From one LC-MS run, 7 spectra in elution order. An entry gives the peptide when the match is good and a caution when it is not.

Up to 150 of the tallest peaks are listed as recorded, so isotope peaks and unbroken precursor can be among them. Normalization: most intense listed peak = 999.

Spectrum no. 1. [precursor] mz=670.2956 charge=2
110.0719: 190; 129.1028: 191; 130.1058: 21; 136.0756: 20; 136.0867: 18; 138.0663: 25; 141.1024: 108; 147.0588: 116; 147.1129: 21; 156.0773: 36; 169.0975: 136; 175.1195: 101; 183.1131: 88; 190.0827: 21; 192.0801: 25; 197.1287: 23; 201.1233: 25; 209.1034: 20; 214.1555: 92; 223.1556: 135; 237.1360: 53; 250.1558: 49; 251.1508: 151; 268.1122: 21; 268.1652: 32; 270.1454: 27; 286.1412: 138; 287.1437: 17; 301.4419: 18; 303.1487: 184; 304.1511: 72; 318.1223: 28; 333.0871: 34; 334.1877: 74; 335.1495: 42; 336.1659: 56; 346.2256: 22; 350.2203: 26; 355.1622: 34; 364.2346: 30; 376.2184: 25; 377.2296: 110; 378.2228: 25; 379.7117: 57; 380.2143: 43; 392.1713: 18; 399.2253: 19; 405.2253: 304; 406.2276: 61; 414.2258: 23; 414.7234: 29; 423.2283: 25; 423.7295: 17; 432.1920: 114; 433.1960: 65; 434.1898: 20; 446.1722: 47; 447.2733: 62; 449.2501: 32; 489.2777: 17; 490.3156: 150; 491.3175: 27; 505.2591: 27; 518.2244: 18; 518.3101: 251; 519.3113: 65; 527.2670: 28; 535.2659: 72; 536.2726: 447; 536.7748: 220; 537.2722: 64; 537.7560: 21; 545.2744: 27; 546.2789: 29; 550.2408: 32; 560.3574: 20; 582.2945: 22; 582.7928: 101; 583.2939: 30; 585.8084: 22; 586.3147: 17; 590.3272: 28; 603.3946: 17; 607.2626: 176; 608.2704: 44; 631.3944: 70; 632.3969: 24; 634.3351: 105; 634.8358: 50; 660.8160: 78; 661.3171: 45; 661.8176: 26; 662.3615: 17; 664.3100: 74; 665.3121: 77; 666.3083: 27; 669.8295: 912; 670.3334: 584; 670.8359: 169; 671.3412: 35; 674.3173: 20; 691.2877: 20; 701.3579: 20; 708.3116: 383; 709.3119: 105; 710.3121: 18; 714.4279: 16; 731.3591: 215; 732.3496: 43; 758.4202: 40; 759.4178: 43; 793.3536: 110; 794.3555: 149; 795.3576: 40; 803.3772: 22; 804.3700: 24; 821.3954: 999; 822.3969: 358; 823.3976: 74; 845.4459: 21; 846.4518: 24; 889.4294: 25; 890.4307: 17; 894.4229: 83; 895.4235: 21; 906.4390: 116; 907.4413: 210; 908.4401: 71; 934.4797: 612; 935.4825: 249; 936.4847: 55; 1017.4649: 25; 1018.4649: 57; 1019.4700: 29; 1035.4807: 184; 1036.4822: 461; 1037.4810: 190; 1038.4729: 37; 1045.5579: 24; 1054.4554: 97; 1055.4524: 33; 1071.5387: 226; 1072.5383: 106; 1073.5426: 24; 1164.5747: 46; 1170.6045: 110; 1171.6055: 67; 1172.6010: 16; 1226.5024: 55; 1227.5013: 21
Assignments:
147.11 → y1 +K
376.22 → y4 +GAT
505.26 → y5 +E
731.36 → y7 +PE
894.42 → y8 +Y
1054.46 → y9 +C(+57.02)
1226.50 → y10 +D(+57.02)
286.14 → b2 +ID(+57.02)
446.17 → b3 +C(+57.02)
129.10 → y1-H2O
136.08 → Y immonium
130.11 → y1-H2O 13C
287.14 → b2 13C
895.42 → y8 13C
1055.45 → y9 13C
1227.50 → y10 13C
Assignment: ID(+57.02)C(+57.02)YPEEGATK - 0.40 / anything else - 0.60

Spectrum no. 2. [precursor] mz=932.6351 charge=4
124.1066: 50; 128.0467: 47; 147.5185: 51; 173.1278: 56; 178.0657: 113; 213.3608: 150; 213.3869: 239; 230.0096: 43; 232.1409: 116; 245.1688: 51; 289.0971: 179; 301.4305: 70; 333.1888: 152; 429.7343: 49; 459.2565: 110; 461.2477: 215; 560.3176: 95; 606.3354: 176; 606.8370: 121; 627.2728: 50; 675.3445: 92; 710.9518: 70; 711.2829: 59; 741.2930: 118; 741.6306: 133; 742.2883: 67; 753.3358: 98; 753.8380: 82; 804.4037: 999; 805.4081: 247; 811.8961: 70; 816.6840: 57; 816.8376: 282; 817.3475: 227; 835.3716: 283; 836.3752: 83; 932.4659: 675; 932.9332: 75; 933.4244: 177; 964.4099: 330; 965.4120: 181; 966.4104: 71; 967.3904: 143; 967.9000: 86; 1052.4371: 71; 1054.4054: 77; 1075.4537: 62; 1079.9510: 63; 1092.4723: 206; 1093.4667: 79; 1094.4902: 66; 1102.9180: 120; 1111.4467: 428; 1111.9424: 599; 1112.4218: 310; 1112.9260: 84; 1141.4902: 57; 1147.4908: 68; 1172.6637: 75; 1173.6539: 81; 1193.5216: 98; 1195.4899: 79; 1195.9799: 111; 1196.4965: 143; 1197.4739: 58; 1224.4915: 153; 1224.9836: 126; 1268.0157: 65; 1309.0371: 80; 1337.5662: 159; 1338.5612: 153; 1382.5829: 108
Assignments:
232.14 → y2 +GR
333.19 → y3 +T
461.25 → y4 +Q
560.32 → y5 +V
675.34 → y6 +D
835.37 → y7 +C(+57.02)
964.41 → y8 +E
1092.47 → y9 +Q
1193.52 → y10 +T
1337.57 → y12 +GS
753.34 → y14²⁺ +PA
289.10 → b2 +C(+57.02)Q
1054.41 → b18²⁺
1111.45 → b19²⁺ +N
741.29 → b19³⁺
1195.49 → b21²⁺ +PA
1075.45 → y9-NH3
1141.49 → b10-H2O
1102.92 → b19-NH3²⁺
1309.04 → b24-H2O²⁺
741.63 → b19³⁺ 13C
753.84 → y14²⁺ 13C
836.38 → y7 13C
965.41 → y8 13C
966.41 → y8 13C2
1093.47 → y9 13C
1111.94 → b19²⁺ 13C
1338.56 → y12 13C
Assignment: C(+57.02)QPGYHSLSEAGC(+57.02)RPC(+57.02)SC(+57.02)NPAGSTQEC(+57.02)DVQTGR selected as M+1 - 0.90
Protein's organism: Danio rerio

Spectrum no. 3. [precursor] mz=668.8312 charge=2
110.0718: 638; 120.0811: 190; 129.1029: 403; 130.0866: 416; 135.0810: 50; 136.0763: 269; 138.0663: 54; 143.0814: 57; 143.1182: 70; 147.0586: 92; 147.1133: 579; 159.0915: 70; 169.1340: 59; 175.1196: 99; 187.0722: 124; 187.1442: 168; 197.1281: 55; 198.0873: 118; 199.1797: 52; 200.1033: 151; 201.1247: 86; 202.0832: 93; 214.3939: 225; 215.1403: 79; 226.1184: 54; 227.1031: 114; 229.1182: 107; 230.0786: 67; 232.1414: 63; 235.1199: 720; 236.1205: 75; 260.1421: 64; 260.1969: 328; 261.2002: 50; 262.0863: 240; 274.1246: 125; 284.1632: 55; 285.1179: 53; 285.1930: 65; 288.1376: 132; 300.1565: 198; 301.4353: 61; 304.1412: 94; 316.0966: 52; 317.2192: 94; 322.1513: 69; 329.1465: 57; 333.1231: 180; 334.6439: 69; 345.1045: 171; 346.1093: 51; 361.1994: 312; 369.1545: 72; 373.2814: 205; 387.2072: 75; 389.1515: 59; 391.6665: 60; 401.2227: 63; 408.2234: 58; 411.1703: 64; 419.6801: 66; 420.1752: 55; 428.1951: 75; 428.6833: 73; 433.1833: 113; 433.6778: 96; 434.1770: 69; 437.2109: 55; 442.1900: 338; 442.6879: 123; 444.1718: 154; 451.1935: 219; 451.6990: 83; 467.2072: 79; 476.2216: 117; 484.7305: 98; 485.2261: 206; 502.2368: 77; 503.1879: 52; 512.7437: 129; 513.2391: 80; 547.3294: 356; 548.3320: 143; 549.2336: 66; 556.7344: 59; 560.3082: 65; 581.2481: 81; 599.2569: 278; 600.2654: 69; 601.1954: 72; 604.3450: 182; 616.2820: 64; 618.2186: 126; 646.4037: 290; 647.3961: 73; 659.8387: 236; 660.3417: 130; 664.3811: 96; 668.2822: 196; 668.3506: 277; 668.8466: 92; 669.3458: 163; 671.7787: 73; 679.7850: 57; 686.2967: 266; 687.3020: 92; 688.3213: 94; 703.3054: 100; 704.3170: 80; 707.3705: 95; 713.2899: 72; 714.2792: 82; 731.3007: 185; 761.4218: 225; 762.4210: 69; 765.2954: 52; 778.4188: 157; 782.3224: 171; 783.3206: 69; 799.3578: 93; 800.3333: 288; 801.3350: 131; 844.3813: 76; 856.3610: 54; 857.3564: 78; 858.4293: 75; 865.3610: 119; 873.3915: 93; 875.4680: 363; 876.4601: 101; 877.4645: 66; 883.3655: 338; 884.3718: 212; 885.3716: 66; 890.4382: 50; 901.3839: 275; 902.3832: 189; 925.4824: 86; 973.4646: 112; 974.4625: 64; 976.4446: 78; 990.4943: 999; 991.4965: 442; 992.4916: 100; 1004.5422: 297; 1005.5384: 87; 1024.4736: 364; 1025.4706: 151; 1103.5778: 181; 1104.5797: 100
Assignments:
175.12 → y1 +R
361.20 → y2 +W
476.22 → y3 +D
799.36 → y5 +HW
1024.47 → y7 +PQ
512.74 → y7²⁺
143.08 → b2 +AA
200.10 → b3 +G
976.44 → b9
782.32 → y5-NH3
391.67 → y5-NH3²⁺
659.84 → p-H2O²⁺
110.07 → H immonium
159.09 → W immonium
660.34 → p-H2O²⁺ 13C
783.32 → y5-NH3 13C
1025.47 → y7 13C
Assignment: AAGLPQHWDWR - 0.45 / anything else - 0.55

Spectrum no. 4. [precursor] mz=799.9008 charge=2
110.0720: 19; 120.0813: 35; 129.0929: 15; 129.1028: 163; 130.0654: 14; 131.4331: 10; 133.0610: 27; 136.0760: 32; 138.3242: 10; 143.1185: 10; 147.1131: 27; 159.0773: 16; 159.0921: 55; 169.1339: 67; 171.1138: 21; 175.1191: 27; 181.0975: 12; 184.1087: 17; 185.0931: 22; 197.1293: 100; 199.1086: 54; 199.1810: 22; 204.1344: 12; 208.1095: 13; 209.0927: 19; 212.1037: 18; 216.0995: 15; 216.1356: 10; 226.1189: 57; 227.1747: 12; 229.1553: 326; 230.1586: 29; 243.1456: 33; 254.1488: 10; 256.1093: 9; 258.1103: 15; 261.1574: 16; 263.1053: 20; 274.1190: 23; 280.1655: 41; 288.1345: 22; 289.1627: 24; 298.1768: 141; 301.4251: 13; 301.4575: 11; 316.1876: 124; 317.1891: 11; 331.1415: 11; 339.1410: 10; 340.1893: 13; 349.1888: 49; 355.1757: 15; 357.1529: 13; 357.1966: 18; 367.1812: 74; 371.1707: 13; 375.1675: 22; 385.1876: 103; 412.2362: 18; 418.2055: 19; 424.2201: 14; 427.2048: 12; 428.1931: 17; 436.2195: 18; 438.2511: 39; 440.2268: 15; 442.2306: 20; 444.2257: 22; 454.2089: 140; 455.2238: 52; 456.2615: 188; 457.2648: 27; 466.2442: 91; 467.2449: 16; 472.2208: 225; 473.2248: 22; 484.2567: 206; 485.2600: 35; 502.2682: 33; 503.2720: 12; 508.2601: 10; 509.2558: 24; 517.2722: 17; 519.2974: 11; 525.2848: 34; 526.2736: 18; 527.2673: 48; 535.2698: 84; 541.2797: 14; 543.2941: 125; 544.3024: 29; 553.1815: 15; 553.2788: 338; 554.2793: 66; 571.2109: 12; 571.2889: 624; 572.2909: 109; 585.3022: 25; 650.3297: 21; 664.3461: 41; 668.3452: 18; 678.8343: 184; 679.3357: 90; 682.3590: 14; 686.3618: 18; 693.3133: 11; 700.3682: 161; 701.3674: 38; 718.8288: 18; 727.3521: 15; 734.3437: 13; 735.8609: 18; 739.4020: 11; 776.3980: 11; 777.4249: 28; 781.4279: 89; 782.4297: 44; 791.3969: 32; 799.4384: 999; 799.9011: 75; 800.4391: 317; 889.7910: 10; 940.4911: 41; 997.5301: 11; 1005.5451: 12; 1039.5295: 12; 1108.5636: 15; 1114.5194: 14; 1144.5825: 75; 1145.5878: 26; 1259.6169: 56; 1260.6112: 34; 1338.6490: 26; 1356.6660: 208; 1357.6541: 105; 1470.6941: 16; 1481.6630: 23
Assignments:
175.12 → y1 +R
289.16 → y3 +GG
418.21 → y4 +E
517.27 → y5 +V
664.35 → y6 +F
777.42 → y7 +L
940.49 → y8 +Y
1144.58 → y10 +GF
1259.62 → y11 +N(+0.98)
1356.67 → y12 +P
678.83 → y12²⁺
1470.69 → y13 +N
735.86 → y13²⁺
243.15 → b2 +KN
455.22 → b4 +PN(+0.98)
535.27 → y9-H2O²⁺
1338.65 → y12-H2O
727.35 → y13-NH3²⁺
226.12 → b2-NH3
791.40 → p-NH3²⁺
799.90 → p²⁺
120.08 → F immonium
136.08 → Y immonium
679.34 → y12²⁺ 13C
1145.59 → y10 13C
1260.61 → y11 13C
Assignment: KNPN(+0.98)GFYLFVEGGR - 0.99
Protein's organism: Danio rerio

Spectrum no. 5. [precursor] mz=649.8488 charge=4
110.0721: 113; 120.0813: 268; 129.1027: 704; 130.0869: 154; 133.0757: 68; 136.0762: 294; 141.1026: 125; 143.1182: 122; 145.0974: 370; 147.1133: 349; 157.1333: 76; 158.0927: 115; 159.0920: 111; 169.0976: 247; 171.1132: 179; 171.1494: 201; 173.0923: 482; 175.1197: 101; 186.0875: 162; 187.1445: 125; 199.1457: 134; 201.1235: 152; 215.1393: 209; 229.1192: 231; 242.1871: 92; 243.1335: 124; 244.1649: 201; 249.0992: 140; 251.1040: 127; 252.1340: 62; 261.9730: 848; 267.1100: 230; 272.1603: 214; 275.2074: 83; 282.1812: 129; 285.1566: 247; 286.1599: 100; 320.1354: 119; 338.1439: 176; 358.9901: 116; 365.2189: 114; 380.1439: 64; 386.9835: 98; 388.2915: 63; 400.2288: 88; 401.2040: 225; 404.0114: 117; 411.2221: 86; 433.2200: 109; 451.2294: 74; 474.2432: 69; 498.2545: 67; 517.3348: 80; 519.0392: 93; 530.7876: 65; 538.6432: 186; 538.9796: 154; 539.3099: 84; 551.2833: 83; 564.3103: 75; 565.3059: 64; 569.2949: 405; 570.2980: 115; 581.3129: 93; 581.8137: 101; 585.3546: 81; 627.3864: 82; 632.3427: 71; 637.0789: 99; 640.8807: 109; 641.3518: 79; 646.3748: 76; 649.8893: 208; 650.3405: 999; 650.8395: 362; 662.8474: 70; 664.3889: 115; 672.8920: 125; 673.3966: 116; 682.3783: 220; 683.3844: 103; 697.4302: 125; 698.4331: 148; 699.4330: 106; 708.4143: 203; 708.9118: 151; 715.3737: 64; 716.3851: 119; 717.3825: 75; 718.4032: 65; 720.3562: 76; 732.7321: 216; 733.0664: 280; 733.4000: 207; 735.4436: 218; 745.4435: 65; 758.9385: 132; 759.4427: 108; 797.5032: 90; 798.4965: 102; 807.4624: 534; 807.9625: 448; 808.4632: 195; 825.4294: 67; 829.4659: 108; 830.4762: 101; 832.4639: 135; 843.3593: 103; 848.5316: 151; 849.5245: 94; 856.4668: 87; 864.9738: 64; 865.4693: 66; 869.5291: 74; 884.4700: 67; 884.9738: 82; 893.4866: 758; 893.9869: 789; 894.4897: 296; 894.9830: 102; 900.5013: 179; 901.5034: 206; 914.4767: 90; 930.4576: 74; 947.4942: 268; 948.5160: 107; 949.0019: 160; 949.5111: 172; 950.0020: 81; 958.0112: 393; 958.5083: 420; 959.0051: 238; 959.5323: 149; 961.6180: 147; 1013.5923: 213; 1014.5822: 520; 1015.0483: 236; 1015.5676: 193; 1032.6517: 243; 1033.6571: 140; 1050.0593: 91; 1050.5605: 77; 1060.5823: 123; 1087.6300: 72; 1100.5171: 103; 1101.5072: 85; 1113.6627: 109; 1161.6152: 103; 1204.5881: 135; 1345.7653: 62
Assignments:
147.11 → y1 +K
275.21 → y2 +K
388.29 → y3 +L
517.33 → y4 +E
646.37 → y5 +E
745.44 → y6 +V
282.18 → y7³⁺ +V
959.53 → y8 +D
1087.63 → y9 +K
672.89 → y12²⁺ +GSL
708.41 → y13²⁺ +A
758.94 → y14²⁺ +T
807.46 → y15²⁺ +P
538.64 → y15³⁺
864.97 → y16²⁺ +S(+27.99)
893.49 → y17²⁺ +G
958.01 → y18²⁺ +E
1050.06 → y20²⁺ +AL
732.73 → y21³⁺ +P
173.09 → b2 +TA
272.16 → b3 +V
401.20 → b4 +E
498.25 → b5 +P
569.29 → b6 +A
682.38 → b7 +L
129.10 → y1-H2O
130.09 → y1-NH3
856.47 → y16-NH3²⁺
884.47 → y17-H2O²⁺
884.97 → y17-NH3²⁺
949.00 → y18-H2O²⁺
551.28 → b6-H2O
145.10 → a2
244.16 → a3
411.22 → EPAL internal
538.98 → y15³⁺ 13C
539.31 → y15³⁺ 13C2
570.30 → b6 13C
673.40 → y12²⁺ 13C
683.38 → b7 13C
708.91 → y13²⁺ 13C
733.07 → y21³⁺ 13C
733.40 → y21³⁺ 13C2
759.44 → y14²⁺ 13C
807.96 → y15²⁺ 13C
808.46 → y15²⁺ 13C2
865.47 → y16²⁺ 13C
893.99 → y17²⁺ 13C
894.49 → y17²⁺ 13C2
949.51 → y18-H2O²⁺ 13C
958.51 → y18²⁺ 13C
959.01 → y18²⁺ 13C2
1050.56 → y20²⁺ 13C
Assignment: TAVEPALEGS(+27.99)PTAGSLKDVVEELKK - 0.85 / anything else - 0.15
Protein's organism: Danio rerio

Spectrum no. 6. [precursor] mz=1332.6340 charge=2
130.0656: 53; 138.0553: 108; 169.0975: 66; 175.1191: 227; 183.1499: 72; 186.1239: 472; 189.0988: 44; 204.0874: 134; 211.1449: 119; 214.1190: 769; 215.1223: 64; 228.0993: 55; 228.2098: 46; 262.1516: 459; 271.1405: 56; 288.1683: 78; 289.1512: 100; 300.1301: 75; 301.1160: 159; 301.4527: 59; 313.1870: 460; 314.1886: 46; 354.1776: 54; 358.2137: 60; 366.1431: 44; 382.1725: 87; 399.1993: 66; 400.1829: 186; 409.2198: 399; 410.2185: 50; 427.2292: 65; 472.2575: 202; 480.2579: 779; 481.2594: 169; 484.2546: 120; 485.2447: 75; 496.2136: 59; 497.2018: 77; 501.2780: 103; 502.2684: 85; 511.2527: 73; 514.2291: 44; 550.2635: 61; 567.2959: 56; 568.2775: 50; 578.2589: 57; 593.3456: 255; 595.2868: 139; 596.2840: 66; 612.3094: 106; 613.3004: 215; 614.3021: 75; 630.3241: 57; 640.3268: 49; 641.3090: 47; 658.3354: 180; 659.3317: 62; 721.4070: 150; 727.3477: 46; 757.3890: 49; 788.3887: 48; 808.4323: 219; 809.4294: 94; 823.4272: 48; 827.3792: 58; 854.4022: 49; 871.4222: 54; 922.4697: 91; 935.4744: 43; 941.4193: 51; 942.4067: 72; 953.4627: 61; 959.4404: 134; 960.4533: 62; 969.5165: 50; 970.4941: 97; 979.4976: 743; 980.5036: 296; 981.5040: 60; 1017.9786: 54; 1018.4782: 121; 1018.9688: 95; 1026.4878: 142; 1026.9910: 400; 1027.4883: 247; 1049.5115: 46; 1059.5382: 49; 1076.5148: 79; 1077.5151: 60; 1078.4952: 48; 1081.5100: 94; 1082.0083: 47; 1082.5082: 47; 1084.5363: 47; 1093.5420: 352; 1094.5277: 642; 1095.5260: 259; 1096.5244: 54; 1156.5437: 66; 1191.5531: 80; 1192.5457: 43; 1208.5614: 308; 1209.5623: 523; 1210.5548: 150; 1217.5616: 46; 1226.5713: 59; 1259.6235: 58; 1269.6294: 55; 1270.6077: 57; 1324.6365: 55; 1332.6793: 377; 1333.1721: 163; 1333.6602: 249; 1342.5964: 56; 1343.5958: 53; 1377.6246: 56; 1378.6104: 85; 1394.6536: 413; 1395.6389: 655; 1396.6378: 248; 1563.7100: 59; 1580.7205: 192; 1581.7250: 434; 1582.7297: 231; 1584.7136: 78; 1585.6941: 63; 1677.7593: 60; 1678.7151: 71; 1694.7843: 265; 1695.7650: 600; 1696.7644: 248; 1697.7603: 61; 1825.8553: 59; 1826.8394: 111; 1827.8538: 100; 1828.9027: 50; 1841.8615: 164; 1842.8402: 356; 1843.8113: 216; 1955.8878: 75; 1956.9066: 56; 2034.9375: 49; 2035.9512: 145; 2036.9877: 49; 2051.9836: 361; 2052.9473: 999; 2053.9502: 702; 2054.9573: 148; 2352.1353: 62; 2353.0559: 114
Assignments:
175.12 → y1 +R
262.15 → y2 +S
409.22 → y3 +F
480.26 → y4 +A
593.35 → y5 +I
721.41 → y6 +Q
808.43 → y7 +S
922.47 → y8 +N
979.50 → y9 +G
1094.53 → y10 +N(+0.98)
1209.56 → y11 +D
1395.64 → y12 +W
1581.73 → y13 +W
1695.77 → y14 +N
1842.84 → y15 +F
1955.89 → y16 +L
2052.95 → y17 +P
1026.99 → y17²⁺
214.12 → b2 +NV
313.19 → b3 +V
427.23 → b4 +N
484.25 → b5 +G
612.31 → b6 +Q
969.52 → b9 +PLF
1269.63 → b11 +NW
1076.51 → y10-H2O
1191.55 → y11-H2O
1377.62 → y12-H2O
1378.61 → y12-NH3
1563.71 → y13-H2O
1677.76 → y14-H2O
1678.72 → y14-NH3
2034.94 → y17-H2O
2035.95 → y17-NH3
1017.98 → y17-H2O²⁺
1018.48 → y17-NH3²⁺
1217.56 → y21-NH3²⁺
595.29 → b6-NH3
186.12 → a2
183.15 → PL-CO internal
211.14 → PL internal
271.14 → VNG internal
300.13 → NGQ internal
358.21 → PLF internal
399.20 → VNGQ internal
472.26 → PLFN internal
658.34 → PLFNW internal
215.12 → b2 13C
314.19 → b3 13C
481.26 → y4 13C
809.43 → y7 13C
980.50 → y9 13C
981.50 → y9 13C2
1027.49 → y17²⁺ 13C
1077.52 → y10-H2O 13C
1095.53 → y10 13C
1096.52 → y10 13C2
1396.64 → y12 13C
1582.73 → y13 13C
1696.76 → y14 13C
1697.76 → y14 13C2
1956.91 → y16 13C
2053.95 → y17 13C
2054.96 → y17 13C2
Assignment: NVVNGQPLFNWWDN(+0.98)GNSQIAFSR - 0.80 / NVVNGQPLFN(+0.98)WWDNGNSQIAFSR - 0.15
The fragments leave the site open.
Protein's organism: Danio rerio

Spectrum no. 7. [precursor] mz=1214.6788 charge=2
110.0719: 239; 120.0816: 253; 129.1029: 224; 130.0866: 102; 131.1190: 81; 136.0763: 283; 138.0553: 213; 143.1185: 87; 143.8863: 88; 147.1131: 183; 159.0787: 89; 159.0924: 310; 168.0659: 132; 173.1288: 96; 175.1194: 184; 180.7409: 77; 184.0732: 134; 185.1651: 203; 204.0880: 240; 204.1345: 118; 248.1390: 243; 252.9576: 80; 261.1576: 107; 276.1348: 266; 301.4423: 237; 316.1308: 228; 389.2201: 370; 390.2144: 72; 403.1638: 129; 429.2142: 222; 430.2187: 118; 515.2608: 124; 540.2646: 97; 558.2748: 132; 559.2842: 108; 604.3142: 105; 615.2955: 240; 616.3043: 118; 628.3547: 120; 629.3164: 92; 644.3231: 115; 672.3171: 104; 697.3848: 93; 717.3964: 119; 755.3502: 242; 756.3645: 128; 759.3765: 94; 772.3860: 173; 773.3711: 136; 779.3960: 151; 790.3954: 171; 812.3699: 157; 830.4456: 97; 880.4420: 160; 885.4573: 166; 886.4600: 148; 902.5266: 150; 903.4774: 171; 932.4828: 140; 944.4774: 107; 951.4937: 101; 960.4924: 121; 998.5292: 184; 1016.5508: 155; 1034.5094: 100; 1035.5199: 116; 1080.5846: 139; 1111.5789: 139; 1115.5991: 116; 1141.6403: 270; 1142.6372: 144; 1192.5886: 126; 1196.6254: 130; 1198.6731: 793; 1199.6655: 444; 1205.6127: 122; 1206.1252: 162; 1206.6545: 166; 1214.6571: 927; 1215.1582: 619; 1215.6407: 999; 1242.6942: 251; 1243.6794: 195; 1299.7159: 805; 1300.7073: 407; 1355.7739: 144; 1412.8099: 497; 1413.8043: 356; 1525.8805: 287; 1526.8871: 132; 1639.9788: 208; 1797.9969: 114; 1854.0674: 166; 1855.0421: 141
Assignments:
147.11 → y1 +K
1198.67 → y11
1299.72 → y12 +T
1412.81 → y13 +I
1525.88 → y14 +L
1854.07 → y18
276.13 → b2 +QF
389.22 → b3 +L
790.40 → b7
903.48 → b8 +L
1016.55 → b9 +L
129.10 → y1-H2O
130.09 → y1-NH3
1141.64 → y21-H2O²⁺
558.27 → b4-NH3
615.30 → b5-NH3
772.39 → b7-H2O
773.37 → b7-NH3
885.46 → b8-H2O
248.14 → a2
159.08 → SA internal
120.08 → F immonium
159.09 → W immonium
616.30 → b5-NH3 13C
886.46 → b8-H2O 13C
1413.80 → y13 13C
1526.89 → y14 13C
Assignment: QFLWGSALLITPALEE(+57.02)GVTVVK - 0.20 / QFLWGSALLITPALE(+57.02)EGVTVVK - 0.15 / anything else - 0.65
The fragments leave the site open.

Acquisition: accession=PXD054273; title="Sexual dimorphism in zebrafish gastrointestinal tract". Derived from Danio rerio. GI tract homogenized in 1% SDS with sonication; proteins run ~2 cm into 12% SDS-PAGE, in-gel reduction, alkylation and trypsin digestion; peptides extracted with formic acid/acetonitrile; label-free LC-MS/MS on Q Exactive HF. Sample details: material: gastrointestinal tract. Proteins were proteolysed with trypsin. How were the spectra acquired? On Q Exactive HF, using HCD.